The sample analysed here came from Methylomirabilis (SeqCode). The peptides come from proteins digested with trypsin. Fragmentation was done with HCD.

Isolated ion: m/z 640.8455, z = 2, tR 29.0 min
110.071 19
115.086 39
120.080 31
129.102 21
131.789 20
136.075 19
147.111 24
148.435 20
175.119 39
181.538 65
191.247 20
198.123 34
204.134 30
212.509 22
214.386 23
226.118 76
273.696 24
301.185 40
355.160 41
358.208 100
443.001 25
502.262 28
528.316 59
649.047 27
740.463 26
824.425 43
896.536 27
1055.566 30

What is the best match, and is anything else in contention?
PQEGEVIAVGPGK
Estimated confidence: confident

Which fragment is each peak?
147.111 is y1, 204.134 is y2, 301.185 is y3, 358.208 is y4, 528.316 is y6, 740.463 is y8, 1055.566 is y11, 226.118 is b2, 355.160 is b3, 824.425 is b8, 129.102 is y1-H2O, 198.123 is a2

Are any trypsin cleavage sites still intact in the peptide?
Zero missed sites.

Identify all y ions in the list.
y1, y2, y3, y4, y6, y8 and y11.

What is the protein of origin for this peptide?
Co-chaperonin GroES (groS, D5MJE4, Methylomirabilis oxygeniifera), residues 35 to 47; it is shared, with other genes numbering 1.

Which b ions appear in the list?
b2, b3 and b8.